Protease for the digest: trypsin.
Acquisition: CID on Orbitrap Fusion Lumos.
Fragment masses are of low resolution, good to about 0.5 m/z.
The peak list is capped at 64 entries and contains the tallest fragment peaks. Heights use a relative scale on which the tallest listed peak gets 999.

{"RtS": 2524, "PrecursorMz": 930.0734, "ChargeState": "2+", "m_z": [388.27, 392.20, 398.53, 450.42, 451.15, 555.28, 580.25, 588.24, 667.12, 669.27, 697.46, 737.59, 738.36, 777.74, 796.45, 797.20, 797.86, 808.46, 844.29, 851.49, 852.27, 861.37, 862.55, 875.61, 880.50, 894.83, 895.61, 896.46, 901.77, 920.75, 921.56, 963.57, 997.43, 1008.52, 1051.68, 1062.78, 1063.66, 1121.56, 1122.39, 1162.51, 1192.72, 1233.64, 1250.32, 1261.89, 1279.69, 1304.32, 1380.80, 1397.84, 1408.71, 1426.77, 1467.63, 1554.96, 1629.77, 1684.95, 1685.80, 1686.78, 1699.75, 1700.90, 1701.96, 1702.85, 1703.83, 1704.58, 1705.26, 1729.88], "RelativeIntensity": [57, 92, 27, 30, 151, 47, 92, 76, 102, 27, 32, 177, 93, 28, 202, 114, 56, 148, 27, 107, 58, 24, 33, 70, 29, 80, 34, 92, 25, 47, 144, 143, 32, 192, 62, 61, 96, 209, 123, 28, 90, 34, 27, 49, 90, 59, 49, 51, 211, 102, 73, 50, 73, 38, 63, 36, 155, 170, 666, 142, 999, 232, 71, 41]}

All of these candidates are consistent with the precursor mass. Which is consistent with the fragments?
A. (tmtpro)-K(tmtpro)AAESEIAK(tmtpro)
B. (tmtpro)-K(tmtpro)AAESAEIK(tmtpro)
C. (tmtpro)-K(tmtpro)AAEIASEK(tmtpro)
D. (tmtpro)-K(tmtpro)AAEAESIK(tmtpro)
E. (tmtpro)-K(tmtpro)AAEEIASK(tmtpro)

Answer C: (tmtpro)-K(tmtpro)AAEIASEK(tmtpro).

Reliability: firm
Annotation:
  451.15 y1+
  580.25 y2+
  667.12 y3+
  738.36 y4+
  737.59 b1+
  808.46 b2+
  1008.52 b4+
  1121.56 b5+
  1192.72 b6+
  1279.69 b7+
  1408.71 b8+
  861.37 b3-H2O+
  862.55 b3-NH3+
  1380.80 a8+
  851.49 a3+ or y5+
  1122.39 b5+ isotope